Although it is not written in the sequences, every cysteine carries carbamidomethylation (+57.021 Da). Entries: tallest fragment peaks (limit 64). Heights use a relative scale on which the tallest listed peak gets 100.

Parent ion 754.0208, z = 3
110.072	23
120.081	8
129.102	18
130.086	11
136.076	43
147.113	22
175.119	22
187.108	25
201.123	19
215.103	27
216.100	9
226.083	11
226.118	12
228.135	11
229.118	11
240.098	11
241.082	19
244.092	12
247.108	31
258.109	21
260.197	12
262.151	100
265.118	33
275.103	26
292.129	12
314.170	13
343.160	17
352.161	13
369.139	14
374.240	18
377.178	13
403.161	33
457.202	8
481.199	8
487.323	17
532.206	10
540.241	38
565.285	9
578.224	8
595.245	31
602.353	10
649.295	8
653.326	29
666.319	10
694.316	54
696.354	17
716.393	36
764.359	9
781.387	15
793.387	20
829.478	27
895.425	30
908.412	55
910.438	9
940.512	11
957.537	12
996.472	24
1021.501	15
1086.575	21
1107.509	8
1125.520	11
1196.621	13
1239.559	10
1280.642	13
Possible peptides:
* VDHENVVDINETNQIYDSR [0.99]
Modified residues: none | Calculated monoisotopic mass: 2259.0404 Da | Explained intensity: 59% | Cleavages seen: 17 of 18 | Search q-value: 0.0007 | Residues the ladder does not order: V1-D2
Fragment assignments: y2 262.151; b8 908.412; b6 694.316; immonium Y 136.076; y4 540.241; b5 595.245; y7 895.425; y5 653.326; b2 215.103; a2 187.108; y8 996.472; immonium H 110.072; y1 175.119; b7 793.387; int. DI-CO 201.123; int. ENV 343.160; b9 1021.501; y6 781.387; y3 377.178; b3 352.161; int. VVD 314.170; int. EN 244.092; int. EN-H2O 226.083; y9 1125.520; int. DI 229.118; int. IN 228.135; a6 666.319; y10 1239.559; y6-NH3 764.359; int. TN 216.100; b5-NH3 578.224; y9-H2O 1107.509; b4 481.199

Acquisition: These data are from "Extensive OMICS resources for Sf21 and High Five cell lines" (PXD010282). Species listed for the study: Spodoptera frugiperda and Trichoplusia ni. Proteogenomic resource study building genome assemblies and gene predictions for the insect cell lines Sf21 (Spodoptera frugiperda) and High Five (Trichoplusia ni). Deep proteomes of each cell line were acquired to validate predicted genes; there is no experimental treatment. Sample conditions: strain: Sf21; material: cells; extract: tryptic peptides, high pH reversed-phase prefractionated; method: MaxQuant Andromeda peak list, HCD FTMS. Digestion was done with trypsin. These are deconvoluted peaks, so an ion of higher charge, the precursor included, can appear at its 1+ m/z.